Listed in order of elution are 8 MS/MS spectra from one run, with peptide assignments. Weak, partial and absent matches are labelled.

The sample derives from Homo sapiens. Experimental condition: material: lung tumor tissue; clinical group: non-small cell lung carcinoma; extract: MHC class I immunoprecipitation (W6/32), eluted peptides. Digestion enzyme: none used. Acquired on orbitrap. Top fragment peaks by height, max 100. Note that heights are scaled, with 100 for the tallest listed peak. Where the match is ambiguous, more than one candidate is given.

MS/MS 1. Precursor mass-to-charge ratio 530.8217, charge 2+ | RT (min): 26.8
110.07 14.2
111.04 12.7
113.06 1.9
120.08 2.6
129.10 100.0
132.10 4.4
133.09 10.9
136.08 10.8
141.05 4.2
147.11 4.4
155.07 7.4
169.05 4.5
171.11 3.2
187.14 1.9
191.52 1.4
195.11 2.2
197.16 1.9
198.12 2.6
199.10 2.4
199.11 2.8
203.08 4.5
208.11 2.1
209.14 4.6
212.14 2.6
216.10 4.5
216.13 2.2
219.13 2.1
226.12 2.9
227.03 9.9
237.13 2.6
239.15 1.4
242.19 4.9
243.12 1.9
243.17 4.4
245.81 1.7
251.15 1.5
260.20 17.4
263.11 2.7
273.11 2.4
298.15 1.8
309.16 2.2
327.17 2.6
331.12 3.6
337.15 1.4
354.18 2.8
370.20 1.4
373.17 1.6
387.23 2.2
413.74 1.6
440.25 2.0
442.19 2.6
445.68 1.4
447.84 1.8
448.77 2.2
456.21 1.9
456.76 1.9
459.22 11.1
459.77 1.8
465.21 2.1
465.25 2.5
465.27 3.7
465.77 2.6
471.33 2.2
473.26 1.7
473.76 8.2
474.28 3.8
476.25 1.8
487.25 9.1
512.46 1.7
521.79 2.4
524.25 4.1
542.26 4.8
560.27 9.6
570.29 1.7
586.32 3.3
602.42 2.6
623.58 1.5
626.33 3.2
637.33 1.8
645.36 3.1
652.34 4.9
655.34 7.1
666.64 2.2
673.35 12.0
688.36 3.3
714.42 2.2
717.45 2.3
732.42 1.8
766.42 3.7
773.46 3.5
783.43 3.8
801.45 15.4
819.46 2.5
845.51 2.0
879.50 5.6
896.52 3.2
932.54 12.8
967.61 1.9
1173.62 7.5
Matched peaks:
y1: 132.10
b2-H2O: 198.12
b2-NH3: 199.11
b2: 216.13
y2-H2O: 242.19
y2-NH3: 243.17
y2: 260.20
b3-NH3: 327.17
internal SQD: 331.12
b4-NH3: 442.19
b8-NH3^2+: 456.76
b4: 459.22
b8^2+: 465.27
internal KTLK: 471.33
b5-NH3: 570.29
y5: 602.42
b6: 688.36
y6: 717.45
a7: 773.46
b7-H2O: 783.43
b7: 801.45
y7: 845.51
y8: 932.54
Assignment: KSQDKTLKI - 99%
Backbone bonds with an ion: 7 of 8
Protein: Monoglyceride lipase (MGLL, Q99685)
Position in protein: 255-263

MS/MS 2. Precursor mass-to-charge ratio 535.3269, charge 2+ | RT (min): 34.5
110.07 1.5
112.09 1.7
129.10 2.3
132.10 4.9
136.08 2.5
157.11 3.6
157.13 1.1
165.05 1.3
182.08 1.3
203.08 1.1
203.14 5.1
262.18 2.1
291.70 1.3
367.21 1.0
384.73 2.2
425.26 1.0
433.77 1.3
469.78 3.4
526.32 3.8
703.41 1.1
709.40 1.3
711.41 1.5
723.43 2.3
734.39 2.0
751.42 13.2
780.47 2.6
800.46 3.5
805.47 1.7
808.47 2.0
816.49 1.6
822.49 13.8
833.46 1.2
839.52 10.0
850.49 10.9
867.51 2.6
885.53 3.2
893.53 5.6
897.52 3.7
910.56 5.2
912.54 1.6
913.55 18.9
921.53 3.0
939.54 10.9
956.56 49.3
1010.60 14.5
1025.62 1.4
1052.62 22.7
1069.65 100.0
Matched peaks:
imm R-NH3: 112.09
y1: 132.10
y2: 203.14
b7^2+: 384.73
b8-H2O^2+: 425.26
b9^2+: 469.78
precursor-H2O^2+: 526.32
y7: 703.41
b7-NH3: 751.42
y8: 816.49
a8: 839.52
b8-NH3: 850.49
b8: 867.51
y9: 913.55
b9-NH3: 921.53
precursor: 1069.65
Assignment: RPLRSTGVAL - 99%
Backbone bonds with an ion: 6 of 9
Protein: Protein transport protein Sec23B (SEC23B, Q15437)
Position in protein: 261-270

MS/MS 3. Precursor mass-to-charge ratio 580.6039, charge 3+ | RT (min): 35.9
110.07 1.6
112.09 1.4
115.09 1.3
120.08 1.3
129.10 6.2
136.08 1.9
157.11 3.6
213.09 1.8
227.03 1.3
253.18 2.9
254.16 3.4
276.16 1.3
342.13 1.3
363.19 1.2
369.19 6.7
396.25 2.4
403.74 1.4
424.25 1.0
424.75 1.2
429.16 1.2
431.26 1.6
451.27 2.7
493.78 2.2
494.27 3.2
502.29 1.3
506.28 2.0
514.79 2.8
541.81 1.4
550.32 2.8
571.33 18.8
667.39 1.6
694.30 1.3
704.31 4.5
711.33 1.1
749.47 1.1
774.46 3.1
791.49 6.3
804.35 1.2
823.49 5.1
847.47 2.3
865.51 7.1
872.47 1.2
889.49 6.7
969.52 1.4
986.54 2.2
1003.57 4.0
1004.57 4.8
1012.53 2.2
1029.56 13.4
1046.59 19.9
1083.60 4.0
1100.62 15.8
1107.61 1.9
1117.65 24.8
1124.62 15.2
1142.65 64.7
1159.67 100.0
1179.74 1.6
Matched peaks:
imm F: 120.08
y2: 276.16
y3: 363.19
b6: 694.30
y6: 704.31
b7-H2O: 804.35
Assignment: DSKTFDQLTPDESKE - 90%
Backbone bonds with an ion: 4 of 14
Protein: Reticulocalbin-1 (RCN1, Q15293)
Position in protein: 68-82

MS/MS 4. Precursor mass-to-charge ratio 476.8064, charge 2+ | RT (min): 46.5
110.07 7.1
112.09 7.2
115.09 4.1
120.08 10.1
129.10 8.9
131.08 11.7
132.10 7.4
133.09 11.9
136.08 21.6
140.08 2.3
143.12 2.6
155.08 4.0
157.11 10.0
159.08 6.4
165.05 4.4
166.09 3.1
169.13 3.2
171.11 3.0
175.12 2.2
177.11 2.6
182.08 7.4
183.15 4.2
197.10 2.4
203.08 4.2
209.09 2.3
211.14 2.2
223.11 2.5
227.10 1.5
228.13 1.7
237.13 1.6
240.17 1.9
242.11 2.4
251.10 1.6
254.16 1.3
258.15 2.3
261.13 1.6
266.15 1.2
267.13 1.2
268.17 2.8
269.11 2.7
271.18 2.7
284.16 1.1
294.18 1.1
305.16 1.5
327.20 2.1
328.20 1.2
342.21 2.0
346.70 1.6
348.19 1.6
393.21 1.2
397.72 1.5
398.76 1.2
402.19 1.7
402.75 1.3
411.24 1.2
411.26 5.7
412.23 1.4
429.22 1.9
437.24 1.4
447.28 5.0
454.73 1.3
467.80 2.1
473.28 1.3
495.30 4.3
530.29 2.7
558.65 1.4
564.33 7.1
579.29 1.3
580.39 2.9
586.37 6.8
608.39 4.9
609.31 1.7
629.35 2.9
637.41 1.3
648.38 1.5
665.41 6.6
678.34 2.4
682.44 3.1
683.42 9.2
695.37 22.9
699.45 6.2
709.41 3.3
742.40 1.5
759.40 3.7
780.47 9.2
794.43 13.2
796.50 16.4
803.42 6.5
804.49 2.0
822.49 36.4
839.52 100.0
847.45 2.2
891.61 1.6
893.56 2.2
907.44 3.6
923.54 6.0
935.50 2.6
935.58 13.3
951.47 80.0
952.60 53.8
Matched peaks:
imm R-NH3: 112.09
y1: 132.10
b2-NH3: 237.13
b2: 254.16
y2-NH3: 271.18
y3-NH3: 328.20
y8^2+: 398.76
b8-NH3^2+: 402.75
b8^2+: 411.26
precursor-H2O^2+: 467.80
b5: 495.30
a6: 580.39
y6: 586.37
b6: 608.39
a7: 637.41
b7-NH3: 648.38
b7: 665.41
y7: 699.45
y8: 796.50
b8-NH3: 804.49
precursor: 952.60
Assignment: RPLGALGRL - 90%
Backbone bonds with an ion: 7 of 8
Protein: Protein SFI1 homolog (SFI1, A8K8P3)
Position in protein: 981-989

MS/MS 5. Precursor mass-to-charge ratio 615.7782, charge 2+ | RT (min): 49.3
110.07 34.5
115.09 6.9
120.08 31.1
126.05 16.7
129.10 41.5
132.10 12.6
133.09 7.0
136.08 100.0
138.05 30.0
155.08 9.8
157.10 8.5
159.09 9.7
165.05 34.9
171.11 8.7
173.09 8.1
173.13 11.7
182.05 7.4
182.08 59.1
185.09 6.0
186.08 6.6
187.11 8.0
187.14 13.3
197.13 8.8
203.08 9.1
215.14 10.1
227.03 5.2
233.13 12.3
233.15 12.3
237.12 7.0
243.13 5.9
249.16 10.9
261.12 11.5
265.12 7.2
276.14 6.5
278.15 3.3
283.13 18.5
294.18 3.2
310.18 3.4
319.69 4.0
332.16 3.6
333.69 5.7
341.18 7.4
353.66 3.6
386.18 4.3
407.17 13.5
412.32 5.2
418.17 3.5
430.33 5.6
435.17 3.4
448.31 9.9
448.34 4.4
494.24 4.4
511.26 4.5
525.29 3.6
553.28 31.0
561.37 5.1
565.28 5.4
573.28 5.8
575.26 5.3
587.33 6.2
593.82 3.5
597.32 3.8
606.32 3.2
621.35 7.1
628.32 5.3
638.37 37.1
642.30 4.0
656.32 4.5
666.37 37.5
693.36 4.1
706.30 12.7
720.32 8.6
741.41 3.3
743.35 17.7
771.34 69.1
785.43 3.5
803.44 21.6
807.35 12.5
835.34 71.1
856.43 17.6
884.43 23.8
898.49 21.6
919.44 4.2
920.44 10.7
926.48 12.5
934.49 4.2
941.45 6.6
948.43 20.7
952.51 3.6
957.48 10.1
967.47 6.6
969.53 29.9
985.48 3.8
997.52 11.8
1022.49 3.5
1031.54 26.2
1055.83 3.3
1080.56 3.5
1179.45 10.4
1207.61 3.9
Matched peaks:
imm Y: 136.08
y1: 182.08
y2-H2O: 265.12
y2: 283.13
b6^2+: 353.66
b7^2+: 418.17
b5-CH4SO: 511.26
b5: 575.26
b6-CH4SO: 642.30
b6: 706.30
b7-CH4SO: 771.34
a7: 807.35
b7: 835.34
b8-CH4SO: 884.43
a8: 920.44
b8: 948.43
b9-CH4SO: 985.48
Assignment: DM[Oxidation]GRVMELTY - 75%; DMGRVM[Oxidation]ELTY - 20%
Protein: Macrophage-expressed gene 1 protein (MPEG1, Q2M385)
Position in protein: 58-67
Further peaks fit a co-eluting peptide: RPANNIPYATL/2 at m/z 615.34, with y1 132.10, y2 233.15, b5 553.28, b6 666.37, b8 926.48, b9 997.52

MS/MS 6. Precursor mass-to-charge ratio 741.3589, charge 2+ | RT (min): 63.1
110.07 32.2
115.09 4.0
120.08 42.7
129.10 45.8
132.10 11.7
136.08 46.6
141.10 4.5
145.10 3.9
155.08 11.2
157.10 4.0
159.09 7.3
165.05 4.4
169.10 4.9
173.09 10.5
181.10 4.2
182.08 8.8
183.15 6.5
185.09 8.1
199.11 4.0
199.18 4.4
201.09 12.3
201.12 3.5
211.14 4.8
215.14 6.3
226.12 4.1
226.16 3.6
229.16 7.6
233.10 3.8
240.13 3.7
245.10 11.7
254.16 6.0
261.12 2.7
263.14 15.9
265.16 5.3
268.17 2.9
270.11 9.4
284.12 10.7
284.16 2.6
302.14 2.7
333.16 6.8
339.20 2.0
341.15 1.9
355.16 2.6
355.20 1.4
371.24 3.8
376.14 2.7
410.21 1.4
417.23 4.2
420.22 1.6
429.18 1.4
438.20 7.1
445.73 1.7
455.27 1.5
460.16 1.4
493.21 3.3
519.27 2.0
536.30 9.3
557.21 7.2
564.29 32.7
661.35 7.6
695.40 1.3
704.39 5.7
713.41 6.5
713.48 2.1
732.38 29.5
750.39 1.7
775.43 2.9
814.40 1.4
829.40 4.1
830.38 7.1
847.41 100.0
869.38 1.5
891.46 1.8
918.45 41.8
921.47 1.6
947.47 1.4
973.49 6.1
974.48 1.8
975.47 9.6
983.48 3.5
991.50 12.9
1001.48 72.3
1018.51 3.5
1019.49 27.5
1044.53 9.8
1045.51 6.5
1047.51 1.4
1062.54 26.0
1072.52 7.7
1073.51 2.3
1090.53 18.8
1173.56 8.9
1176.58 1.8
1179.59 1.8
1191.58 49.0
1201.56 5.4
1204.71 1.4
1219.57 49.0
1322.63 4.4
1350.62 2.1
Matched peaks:
imm F: 120.08
y1: 132.10
imm Y: 136.08
internal PA-CO: 141.10
internal AT-CO: 145.10
internal AT-H2O: 155.08
internal PA: 169.10
internal AT: 173.09
internal AE: 201.09
b2: 254.16
internal PY: 261.12
y2: 263.14
internal PAD: 284.12
internal TAE: 302.14
internal PADA: 355.16
b3: 417.23
a4: 536.30
b4: 564.29
b5: 661.35
a6: 704.39
b6: 732.38
b7-H2O: 829.40
b7-NH3: 830.38
b7: 847.41
b8: 918.45
a9: 991.50
b9-H2O: 1001.48
b9: 1019.49
a10: 1062.54
b10-H2O: 1072.52
b10-NH3: 1073.51
b10: 1090.53
a11: 1191.58
b11-H2O: 1201.56
b11: 1219.57
a12: 1322.63
b12: 1350.62
Assignment: RPYFPADATAEML - 99%
Backbone bonds with an ion: 11 of 12
Protein: Proteasome activator complex subunit 4 (PSME4, Q14997)
Position in protein: 181-193

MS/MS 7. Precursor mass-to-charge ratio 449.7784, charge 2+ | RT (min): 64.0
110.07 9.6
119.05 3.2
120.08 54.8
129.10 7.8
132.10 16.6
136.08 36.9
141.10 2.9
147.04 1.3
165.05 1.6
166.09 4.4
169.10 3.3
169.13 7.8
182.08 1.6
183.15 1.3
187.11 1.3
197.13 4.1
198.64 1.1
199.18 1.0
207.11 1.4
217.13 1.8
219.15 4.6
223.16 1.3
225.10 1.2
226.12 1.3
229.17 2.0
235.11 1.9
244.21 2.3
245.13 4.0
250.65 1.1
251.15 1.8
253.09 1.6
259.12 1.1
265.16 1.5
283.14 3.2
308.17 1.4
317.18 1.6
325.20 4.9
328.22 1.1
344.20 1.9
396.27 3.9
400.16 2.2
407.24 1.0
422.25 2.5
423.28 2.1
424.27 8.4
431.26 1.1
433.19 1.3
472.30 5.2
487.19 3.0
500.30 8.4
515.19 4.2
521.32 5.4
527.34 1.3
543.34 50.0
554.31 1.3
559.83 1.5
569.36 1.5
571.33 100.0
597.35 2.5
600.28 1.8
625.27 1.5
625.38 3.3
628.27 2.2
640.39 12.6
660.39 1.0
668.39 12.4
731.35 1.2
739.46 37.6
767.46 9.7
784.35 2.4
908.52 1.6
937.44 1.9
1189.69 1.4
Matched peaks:
imm F: 120.08
y1: 132.10
a2: 141.10
b2: 169.10
internal PV-CO: 169.13
internal PV: 197.13
internal FP-CO: 217.13
internal FP: 245.13
b3-NH3: 308.17
b3: 325.20
y3: 328.22
internal VFP: 344.20
a4: 396.27
b4-NH3: 407.24
b4: 424.27
internal PRVF: 500.30
a5: 543.34
b5-NH3: 554.31
b5: 571.33
internal PRVFP: 597.35
a6: 640.39
b6: 668.39
a7: 739.46
b7: 767.46
Assignment: APRVFPVL - 99%
Backbone bonds with an ion: 6 of 7

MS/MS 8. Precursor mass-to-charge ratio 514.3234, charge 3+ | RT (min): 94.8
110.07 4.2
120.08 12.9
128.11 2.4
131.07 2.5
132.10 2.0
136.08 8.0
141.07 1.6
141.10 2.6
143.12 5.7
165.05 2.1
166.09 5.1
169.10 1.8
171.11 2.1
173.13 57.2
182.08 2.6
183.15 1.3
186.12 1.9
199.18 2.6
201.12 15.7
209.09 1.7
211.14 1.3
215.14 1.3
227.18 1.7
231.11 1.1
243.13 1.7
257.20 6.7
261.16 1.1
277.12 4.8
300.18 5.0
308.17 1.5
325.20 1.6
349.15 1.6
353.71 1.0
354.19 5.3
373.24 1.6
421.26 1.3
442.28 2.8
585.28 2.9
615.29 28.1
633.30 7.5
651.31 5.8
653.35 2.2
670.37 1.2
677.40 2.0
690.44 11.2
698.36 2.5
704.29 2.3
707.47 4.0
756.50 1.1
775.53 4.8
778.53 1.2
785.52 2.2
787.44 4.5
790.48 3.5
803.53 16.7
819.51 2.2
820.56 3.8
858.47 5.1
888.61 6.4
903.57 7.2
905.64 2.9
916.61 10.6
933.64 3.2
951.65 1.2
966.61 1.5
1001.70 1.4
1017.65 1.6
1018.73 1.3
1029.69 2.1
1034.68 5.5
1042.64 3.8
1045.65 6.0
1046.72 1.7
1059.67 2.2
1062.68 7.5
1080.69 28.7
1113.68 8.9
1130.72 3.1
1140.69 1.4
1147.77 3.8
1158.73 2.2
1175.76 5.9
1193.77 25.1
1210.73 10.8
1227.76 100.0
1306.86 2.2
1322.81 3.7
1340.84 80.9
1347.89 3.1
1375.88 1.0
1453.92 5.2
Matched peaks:
imm F: 120.08
internal PA-CO: 141.10
y1: 166.09
internal PA: 169.10
a2: 173.13
internal LP-CO: 183.15
internal LL-CO: 199.18
b2: 201.12
internal LP: 211.14
internal LE-CO: 215.14
internal LL: 227.18
internal LE: 243.13
y2-H2O: 277.12
internal PAR: 325.20
y5: 677.40
internal PARIIR: 707.47
y6: 790.48
y7: 903.57
y8-NH3: 1042.64
y8: 1059.67
y9-NH3: 1113.68
y10-NH3: 1210.73
y10: 1227.76
y11: 1340.84
a12: 1347.89
b12: 1375.88
y12: 1453.92
Assignment: SLLPARIIRLLEF - 99%
Backbone bonds with an ion: 8 of 12
Protein: Tetratricopeptide repeat protein 39B (TTC39B, Q5VTQ0)
Position in protein: 313-325